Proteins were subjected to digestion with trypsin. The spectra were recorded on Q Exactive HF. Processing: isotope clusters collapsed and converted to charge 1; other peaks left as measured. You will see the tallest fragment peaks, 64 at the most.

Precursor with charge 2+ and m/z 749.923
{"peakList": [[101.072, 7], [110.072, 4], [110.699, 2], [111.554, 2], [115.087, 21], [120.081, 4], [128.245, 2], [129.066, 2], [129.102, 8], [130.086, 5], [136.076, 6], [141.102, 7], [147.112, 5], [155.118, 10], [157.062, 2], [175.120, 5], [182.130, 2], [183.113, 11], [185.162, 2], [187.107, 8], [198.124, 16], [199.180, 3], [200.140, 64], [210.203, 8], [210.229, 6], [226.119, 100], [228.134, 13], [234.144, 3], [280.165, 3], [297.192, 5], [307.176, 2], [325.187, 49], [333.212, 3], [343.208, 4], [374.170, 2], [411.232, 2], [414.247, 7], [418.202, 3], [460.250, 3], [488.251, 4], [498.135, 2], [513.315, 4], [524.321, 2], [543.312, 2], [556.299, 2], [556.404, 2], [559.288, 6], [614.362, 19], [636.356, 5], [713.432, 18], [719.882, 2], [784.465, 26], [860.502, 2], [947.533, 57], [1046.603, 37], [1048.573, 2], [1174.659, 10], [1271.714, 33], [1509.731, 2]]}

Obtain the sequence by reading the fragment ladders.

The precursor sits at m/z 749.923 with charge 2+, so the neutral mass is 1497.831 Da.

From a start of water plus a proton (19.018), the y ions read from the C-terminal end:
y2 187.107: +168.089 = a gap, perhaps A + P
y3 343.208: +156.101 = R
y4 414.247: +71.039 = A
y5 513.315: +99.068 = V
y6 614.362: +101.047 = T
y7 713.432: +99.070 = V
y8 784.465: +71.033 = A
y9 947.533: +163.068 = Y
y10 1046.603: +99.070 = V
y11 1174.659: +128.056 = Q
y12 1271.714: +97.055 = P
From the final y ion to the full peptide (MH+): 227.12 = a gap, perhaps A + R, or L/I + N, or Q + V

The b-ion series, read from the N-terminus, with a start of 1.007 (one proton):
b2 228.134: +227.127 = a gap, perhaps A + R, or L/I + N, or Q + V
b3 325.187: +97.053 = P

These steps get as far as <gap 227.127>PQVYAVTVAR<gap 168.089>, leaving the gaps open.

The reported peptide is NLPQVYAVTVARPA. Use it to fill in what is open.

227.127 Da is NL, whose residues add up to 227.127.
168.089 Da is PA, whose residues add up to 168.090.
Total: 1497.830 Da calculated, 1497.831 Da from the precursor.

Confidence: 99%
Labelled peaks: 226.119 is internal-PQ, 200.140 is a2, 947.533 is y9, 325.187 is b3, 1046.603 is y10, 1271.714 is y12, 784.465 is y8, 614.362 is y6, 713.432 is y7, 198.124 is internal-PQ-CO, 228.134 is b2, 1174.659 is y11, 187.107 is y2, 101.072 is immonium Q, 414.247 is y4, 136.076 is immonium Y, 559.288 is internal-PQVYA, 636.356 is y12²⁺, 297.192 is a3, 513.315 is y5, 343.208 is y3, 488.251 is internal-PQVY, 307.176 is b3-H2O